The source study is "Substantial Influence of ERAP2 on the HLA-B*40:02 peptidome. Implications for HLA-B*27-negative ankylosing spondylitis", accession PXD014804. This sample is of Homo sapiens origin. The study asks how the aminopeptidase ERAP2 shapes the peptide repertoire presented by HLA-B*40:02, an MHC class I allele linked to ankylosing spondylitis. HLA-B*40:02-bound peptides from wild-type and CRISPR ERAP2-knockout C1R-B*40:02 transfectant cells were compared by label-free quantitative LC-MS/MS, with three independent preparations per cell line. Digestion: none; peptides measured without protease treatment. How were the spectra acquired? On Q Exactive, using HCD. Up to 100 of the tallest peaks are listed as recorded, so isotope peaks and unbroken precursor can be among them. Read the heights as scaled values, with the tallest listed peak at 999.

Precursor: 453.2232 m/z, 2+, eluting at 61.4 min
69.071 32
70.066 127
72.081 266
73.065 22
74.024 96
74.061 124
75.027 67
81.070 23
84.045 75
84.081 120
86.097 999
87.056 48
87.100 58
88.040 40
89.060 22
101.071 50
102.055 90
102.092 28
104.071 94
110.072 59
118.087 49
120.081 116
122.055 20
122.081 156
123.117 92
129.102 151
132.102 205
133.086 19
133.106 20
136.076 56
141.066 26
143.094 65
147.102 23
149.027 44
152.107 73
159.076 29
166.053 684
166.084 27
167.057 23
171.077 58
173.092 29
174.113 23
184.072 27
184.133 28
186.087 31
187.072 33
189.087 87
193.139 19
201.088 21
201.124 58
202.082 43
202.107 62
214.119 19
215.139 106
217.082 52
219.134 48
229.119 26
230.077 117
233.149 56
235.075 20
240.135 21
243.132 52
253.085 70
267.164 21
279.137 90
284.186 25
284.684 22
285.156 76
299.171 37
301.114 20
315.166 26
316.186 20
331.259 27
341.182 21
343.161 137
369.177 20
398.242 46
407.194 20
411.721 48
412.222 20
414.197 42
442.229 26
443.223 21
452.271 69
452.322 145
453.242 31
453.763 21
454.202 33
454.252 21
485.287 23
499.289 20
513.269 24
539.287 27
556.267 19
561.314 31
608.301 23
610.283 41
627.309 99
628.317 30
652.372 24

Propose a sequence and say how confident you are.
NDIVNAIM[Oxidation] 0.99

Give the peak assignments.
ion	m/z
y1	166.053
y2	279.137
b2	230.077
b3	343.161
b4	442.229
b5	556.267
b6	627.309
y1-CH4SO	102.055
y2-CH4SO	215.139
y5-CH4SO	499.289
b6-NH3	610.283
a1	87.056
a2	202.082
a3	315.166
internal-VNA	285.156
internal-NAI	299.171
internal-IVNA	398.242
imm V	72.081
imm L/I	86.097
imm D	88.040
imm L/I isotope	87.100
y1 isotope	167.057
b6 isotope	628.317

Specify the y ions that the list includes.
y1 and y2.